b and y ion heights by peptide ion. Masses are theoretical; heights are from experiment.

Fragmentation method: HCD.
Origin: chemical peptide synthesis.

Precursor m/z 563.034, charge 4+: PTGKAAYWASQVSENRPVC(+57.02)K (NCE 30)
136.0755 53 immonium Y
147.1128 21 y1
199.1077 9 b2
228.1343 7 b5 2+
307.1435 10 y2
345.1845 10 b7 2+
384.2242 5 b4
387.2080 11 y6 2+
438.2242 14 b8 2+
473.7427 22 b9 2+
495.2453 26 y8 2+
503.2646 5 y4
517.2587 18 b10 2+
520.9244 6 y13 3+
526.2984 8 b6
544.7795 32 y9 2+
581.2880 9 b11 2+
608.8088 21 y10 2+
615.3077 6 b17 3+
652.3248 100 y11 2+
665.3353 13 y17 3+
684.3424 23 y18 3+
687.8433 71 y12 2+
689.3617 27 b7
718.0250 24 y19 3+
780.8830 16 y13 2+
989.4833 9 y8

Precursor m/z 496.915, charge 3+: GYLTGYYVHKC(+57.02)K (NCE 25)
147.1128 3 y1
221.0921 26 b2
307.1435 3 y2
334.1761 10 b3
417.7182 2 y6 2+
435.2238 6 b4
499.2498 3 y7 2+
527.7533 38 b9 2+
527.7606 38 y8 2+
572.2973 6 y4
578.2844 99 y9 2+
634.8264 100 y10 2+
671.3657 5 y5
834.4291 4 y6

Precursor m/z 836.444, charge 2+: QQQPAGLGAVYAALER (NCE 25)
175.1190 6 y1
257.1244 49 b2
304.1616 7 y2
385.1830 55 b3
417.2456 8 y3
475.2587 1 y9 2+
482.2358 1 b4
488.2827 11 y4
553.2729 3 b5
559.3198 12 y5
595.8300 1 y12 2+
610.2944 2 b6
644.3564 66 y13 2+
708.3857 17 y14 2+
722.3832 25 y6
723.3784 13 b7
772.4150 1 y15 2+
780.3999 2 b8
821.4516 15 y7
851.4370 2 b9
892.4887 9 y8
949.5101 59 y9
950.5054 19 b10
1062.5942 9 y10
1113.5687 1 b11
1119.6157 25 y11
1184.6058 1 b12
1190.6528 6 y12
1255.6429 1 b13
1287.7056 100 y13
1368.7271 1 b14
1415.7642 16 y14
1497.7697 1 b15

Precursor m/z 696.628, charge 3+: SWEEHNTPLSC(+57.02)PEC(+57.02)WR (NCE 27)
175.1190 5 y1
274.1186 9 b2
374.1658 36 y5 2+
454.1811 15 y6 2+
491.2067 8 b8 2+
521.2289 7 y3
547.7487 6 b9 2+
591.2647 8 b10 2+
602.7655 10 y9 2+
650.2715 7 y4
671.2800 4 b11 2+
747.3243 100 y5
783.3057 5 b6
884.3533 22 b7
907.3549 22 y6
907.8829 4 y14 2+
994.3870 27 y7
1094.4901 9 b9
1107.4711 6 y8
1181.5222 5 b10
1204.5238 4 y9
1341.5529 7 b11

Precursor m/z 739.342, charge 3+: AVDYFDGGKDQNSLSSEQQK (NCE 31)
147.1128 36 y1
171.1128 78 b2
275.1714 15 y2
286.1397 100 b3
403.2299 13 y3
449.2031 10 b4
532.2725 8 y4
619.3046 27 y5
706.3366 82 y6
753.3632 68 y14 2+
810.8766 52 y15 2+
819.4207 34 y7
884.4108 74 y16 2+
906.4527 30 y8
965.9425 21 y17 2+
1020.4956 31 y9
1023.4560 55 y18 2+
1148.5542 16 y10
1263.5812 19 y11

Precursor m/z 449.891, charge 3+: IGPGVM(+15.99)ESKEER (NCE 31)
171.1128 16 b2
175.1190 27 y1
217.1057 3 y3 2+
304.1616 22 y2
324.6692 12 y5 2+
433.2041 53 y3
462.7082 14 y7 2+
512.2424 19 y8 2+
540.7531 55 y9 2+
561.2991 8 y4
589.2795 70 y10 2+
617.7902 100 y11 2+
648.3311 15 y5
777.3737 17 y6
924.4091 21 y7
1080.4990 9 y9

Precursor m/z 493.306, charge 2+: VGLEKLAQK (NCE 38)
147.1128 67 y1
157.0972 36 b2
270.1812 19 b3
275.1714 19 y2
294.1974 3 y5 2+
346.2085 46 y3
358.7187 9 y6 2+
399.2238 15 b4
415.2607 25 y7 2+
443.7715 100 y8 2+
459.2926 53 y4
527.3188 4 b5
587.3875 56 y5
640.4028 11 b6
711.4399 9 b7
716.4301 59 y6
829.5142 14 y7
839.4985 2 b8
886.5356 45 y8

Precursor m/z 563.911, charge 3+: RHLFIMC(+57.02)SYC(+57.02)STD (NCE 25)
134.0448 64 y1
235.0925 72 y2
277.6635 24 b4 2+
334.2056 43 b5 2+
399.7258 12 b6 2+
407.2514 23 b3
479.7411 24 b7 2+
482.1552 14 y4
523.2571 65 b8 2+
554.3198 90 b4
604.7888 25 b9 2+
667.4039 100 b5
684.8041 50 b10 2+
728.3201 15 b11 2+
798.4443 53 b6
958.4750 20 b7
1208.5703 24 b9

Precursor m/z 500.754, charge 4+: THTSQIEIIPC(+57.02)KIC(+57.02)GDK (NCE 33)
147.1128 10 y1
239.1139 19 b2
262.1397 1 y2
278.1297 3 b5 2+
319.1612 3 y3
326.4896 5 y8 3+
340.1616 9 b3
399.1931 2 b7 2+
427.1936 4 b4
440.7044 6 y7 2+
479.1919 11 y4
489.2308 100 y8 2+
545.7728 9 y9 2+
555.2521 32 b5
592.2759 11 y5
666.8361 3 y11 2+
668.3362 16 b6
720.3709 16 y6
797.3788 20 b7
880.4016 16 y7
910.4629 6 b8
977.4543 37 y8

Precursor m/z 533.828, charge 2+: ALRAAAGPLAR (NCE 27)
175.1190 100 y1
185.1284 28 b2
341.2296 57 b3
441.7670 18 y9 2+
513.3143 47 y5
554.3409 16 b6
584.3515 27 y6
611.3624 29 b7
655.3886 28 y7
726.4257 90 y8
821.4992 41 b9
892.5363 75 b10

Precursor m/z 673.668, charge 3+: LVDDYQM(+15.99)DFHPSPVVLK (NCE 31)
147.1128 21 y1
213.1598 45 b2
260.1969 29 y2
328.1867 8 b3
359.2653 10 y3
443.2137 6 b4
512.3029 3 y9 2+
555.3865 11 y5
569.8164 3 y10 2+
642.4185 3 y6
643.3341 11 y11 2+
707.3634 11 y12 2+
739.4713 50 y7
788.8951 24 y13 2+
846.4085 23 y14 2+
876.5302 13 y8
903.9220 100 y15 2+
953.4562 19 y16 2+
1023.5986 7 y9
1138.6255 6 y10
1285.6609 3 y11